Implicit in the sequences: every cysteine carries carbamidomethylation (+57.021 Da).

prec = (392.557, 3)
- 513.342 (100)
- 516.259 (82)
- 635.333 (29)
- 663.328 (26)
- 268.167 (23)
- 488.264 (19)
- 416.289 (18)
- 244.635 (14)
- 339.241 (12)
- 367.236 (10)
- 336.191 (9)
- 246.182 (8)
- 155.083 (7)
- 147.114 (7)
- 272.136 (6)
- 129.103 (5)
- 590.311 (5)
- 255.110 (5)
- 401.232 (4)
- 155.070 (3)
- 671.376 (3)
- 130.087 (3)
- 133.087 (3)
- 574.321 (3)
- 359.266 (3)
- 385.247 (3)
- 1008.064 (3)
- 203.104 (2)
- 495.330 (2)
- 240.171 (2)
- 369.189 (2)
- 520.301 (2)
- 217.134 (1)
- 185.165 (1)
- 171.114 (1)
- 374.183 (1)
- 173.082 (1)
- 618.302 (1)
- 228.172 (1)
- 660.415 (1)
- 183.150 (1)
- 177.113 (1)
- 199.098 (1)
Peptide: DRPFFPGLVK (prob. 0.99)
Modified residues: none
Chemical formula: C57H86N14O13
Calculated mass: 1174.6499 Da
Matched intensity: 83%
Bonds covered: 8 of 9
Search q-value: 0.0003
Residues whose order the peaks leave open: D1-R2
Peak assignments: 129.103 (y1-H2O) | 130.087 (y1-NH3) | 147.114 (y1) | 155.083 (int(PG)) | 171.114 (int(GL)) | 228.172 (y2-H2O) | 246.182 (y2) | 255.110 (b2-NH3) | 268.167 (int(PGL)) | 272.136 (b2) | 359.266 (y3) | 367.236 (int(PGLV)) | 369.189 (b3) | 401.232 (int(RPF)) | 416.289 (y4) | 488.264 (a4) | 513.342 (y5) | 516.259 (b4) | 635.333 (a5) | 660.415 (y6) | 663.328 (b5)

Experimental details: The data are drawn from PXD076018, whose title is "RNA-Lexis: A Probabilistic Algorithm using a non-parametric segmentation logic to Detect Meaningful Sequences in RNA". The sample analysed here came from Homo sapiens. The digesting enzyme was trypsin. Instrument for these spectra: Orbitrap Exploris 480. Processing: isotope clusters collapsed and converted to charge 1; other peaks left as measured.